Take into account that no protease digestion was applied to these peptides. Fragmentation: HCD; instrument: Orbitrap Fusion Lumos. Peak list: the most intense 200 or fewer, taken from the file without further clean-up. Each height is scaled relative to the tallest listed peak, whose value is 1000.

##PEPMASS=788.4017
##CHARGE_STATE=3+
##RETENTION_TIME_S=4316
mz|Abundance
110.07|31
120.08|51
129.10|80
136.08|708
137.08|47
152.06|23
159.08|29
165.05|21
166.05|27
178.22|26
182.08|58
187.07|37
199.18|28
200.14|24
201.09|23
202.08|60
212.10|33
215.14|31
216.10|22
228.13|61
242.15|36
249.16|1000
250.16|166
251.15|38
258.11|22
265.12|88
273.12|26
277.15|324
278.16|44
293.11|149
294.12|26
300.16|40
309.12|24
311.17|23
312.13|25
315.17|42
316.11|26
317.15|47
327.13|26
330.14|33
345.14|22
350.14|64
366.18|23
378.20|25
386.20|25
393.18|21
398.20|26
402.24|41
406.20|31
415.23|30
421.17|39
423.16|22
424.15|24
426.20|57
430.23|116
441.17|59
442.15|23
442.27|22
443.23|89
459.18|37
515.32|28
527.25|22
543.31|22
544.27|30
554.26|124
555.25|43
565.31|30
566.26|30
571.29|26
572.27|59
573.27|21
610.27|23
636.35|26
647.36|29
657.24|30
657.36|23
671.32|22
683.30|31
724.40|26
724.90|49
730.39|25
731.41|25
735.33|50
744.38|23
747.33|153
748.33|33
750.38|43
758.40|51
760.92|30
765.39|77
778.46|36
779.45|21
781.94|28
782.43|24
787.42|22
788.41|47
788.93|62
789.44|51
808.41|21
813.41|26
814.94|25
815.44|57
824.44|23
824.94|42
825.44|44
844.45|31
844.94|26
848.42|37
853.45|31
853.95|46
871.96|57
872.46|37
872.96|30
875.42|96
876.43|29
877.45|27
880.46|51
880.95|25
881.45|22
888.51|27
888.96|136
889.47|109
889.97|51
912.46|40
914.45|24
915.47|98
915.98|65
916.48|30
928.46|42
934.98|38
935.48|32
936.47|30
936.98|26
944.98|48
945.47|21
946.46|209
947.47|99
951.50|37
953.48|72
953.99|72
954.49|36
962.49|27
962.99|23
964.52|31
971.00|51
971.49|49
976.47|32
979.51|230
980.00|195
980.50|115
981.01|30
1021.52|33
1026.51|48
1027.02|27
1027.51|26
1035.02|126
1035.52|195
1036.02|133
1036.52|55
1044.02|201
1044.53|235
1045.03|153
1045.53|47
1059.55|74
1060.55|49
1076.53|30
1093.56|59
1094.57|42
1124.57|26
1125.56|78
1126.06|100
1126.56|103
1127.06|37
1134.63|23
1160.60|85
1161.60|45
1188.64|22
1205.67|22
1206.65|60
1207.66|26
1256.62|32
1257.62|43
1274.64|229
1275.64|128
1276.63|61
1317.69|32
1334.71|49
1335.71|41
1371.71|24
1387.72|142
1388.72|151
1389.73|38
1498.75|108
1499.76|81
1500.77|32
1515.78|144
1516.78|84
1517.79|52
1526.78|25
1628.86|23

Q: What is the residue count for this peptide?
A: Peptide length = 21 residues.

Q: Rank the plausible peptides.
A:
* IYEGASNIQLNTIAKHIDAEY: very strong

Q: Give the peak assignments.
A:
110.07,H immonium
136.08,Y immonium
137.08,Y immonium isotope
159.08,internal AS
182.08,y(1)
187.07,internal EG
200.14,internal AK
201.09,internal AE
202.08,internal SN
215.14,internal TI
216.10,internal NT
228.13,internal NI
242.15,internal IQ
249.16,a(2)
250.16,a(2) isotope
251.15,internal HI
258.11,internal EGA
273.12,internal ASN
277.15,b(2)
278.16,b(2) isotope
293.11,y(2)-H2O
294.12,y(2)-H2O isotope
300.16,internal IDA
315.17,internal SNI
316.11,internal DAE
330.14,internal GASN
345.14,internal EGAS
350.14,internal YEG
366.18,internal HID
378.20,a(3)
386.20,internal ASNI
406.20,b(3)
421.17,internal YEGA
442.27,internal LNTI
443.23,internal SNIQ
610.27,y(5)
735.33,b(7)
747.33,y(6)
748.33,y(6) isotope
758.40,y(13)^2+
814.94,y(14)^2+
848.42,b(8)
871.96,y(15)^2+
872.46,y(15)^2+ isotope
872.96,y(15)^2+ 2nd isotope
875.42,y(7)
876.43,y(7) isotope
877.45,b(16)^2+
915.47,y(16)^2+
915.98,y(16)^2+ isotope
916.48,y(16)^2+ 2nd isotope
928.46,y(8)-H2O
946.46,y(8)
947.47,y(8) isotope
971.00,y(18)-NH3^2+
976.47,b(9)
979.51,y(18)^2+
980.00,y(18)^2+ isotope
980.50,y(18)^2+ 2nd isotope
981.01,y(18)^2+ 3rd isotope
1035.02,y(19)-H2O^2+
1035.52,y(19)-NH3^2+
1036.02,y(19)-NH3^2+ isotope
1036.52,y(19)-NH3^2+ 2nd isotope
1044.02,y(19)^2+
1044.53,y(19)^2+ isotope
1045.03,y(19)^2+ 2nd isotope
1045.53,y(19)^2+ 3rd isotope
1059.55,y(9)
1125.56,y(20)^2+
1126.06,y(20)^2+ isotope
1126.56,y(20)^2+ 2nd isotope
1127.06,y(20)^2+ 3rd isotope
1160.60,y(10)
1161.60,y(10) isotope
1256.62,y(11)-H2O
1257.62,y(11)-NH3
1274.64,y(11)
1275.64,y(11) isotope
1387.72,y(12)
1388.72,y(12) isotope
1389.73,y(12) 2nd isotope
1498.75,y(13)-NH3
1499.76,y(13)-NH3 isotope
1500.77,y(13)-NH3 2nd isotope
1515.78,y(13)
1516.78,y(13) isotope
1517.79,y(13) 2nd isotope
1628.86,y(14)